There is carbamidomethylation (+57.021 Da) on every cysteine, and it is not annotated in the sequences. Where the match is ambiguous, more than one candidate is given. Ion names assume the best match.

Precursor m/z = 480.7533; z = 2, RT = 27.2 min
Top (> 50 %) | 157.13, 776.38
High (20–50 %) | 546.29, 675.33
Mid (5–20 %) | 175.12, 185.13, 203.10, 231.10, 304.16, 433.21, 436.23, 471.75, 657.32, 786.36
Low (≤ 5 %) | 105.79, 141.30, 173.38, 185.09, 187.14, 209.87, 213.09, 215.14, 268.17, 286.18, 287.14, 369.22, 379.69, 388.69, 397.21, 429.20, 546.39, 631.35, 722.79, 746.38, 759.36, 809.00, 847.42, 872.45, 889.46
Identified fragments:
- y1 +R, 175.12
- y2 +E, 304.16
- y3 +E, 433.21
- y4 +L, 546.29
- y5 +E, 675.33
- y6 +T, 776.38
- y6²⁺, 388.69
- y7 +L, 889.46
- b2 +AL, 185.13
- b3 +T, 286.18
- y2-NH3, 287.14
- y5-H2O, 657.32
- y6-H2O²⁺, 379.69
- y7-H2O²⁺, 436.23
- b3-H2O, 268.17
- b4-H2O, 397.21
- a2, 157.13
- precursor-H2O²⁺, 471.75
- internal LT-CO, 187.14
- internal TE-CO, 203.10
- internal TE-H2O, 213.09
- internal LT, 215.14
- internal TE, 231.10
Top candidate: ALTELEER
Match probability: 99%
Precursor error: -0.3 ppm
Share of listed intensity explained: 87%
Bonds covered: 7 of 7
Taxon: Ferrimicrobium acidiphilum
Neutral mass: 959.492 Da
Order not shown by the fragments: none

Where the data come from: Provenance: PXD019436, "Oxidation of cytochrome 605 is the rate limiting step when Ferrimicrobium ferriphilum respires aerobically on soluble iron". Species: Ferrimicrobium acidiphilum DSM 19497. Sample details: strain: DSM 19497; material: cells. Proteolysis: trypsin. MS instrument: Orbitrap Fusion | fragmentation: HCD.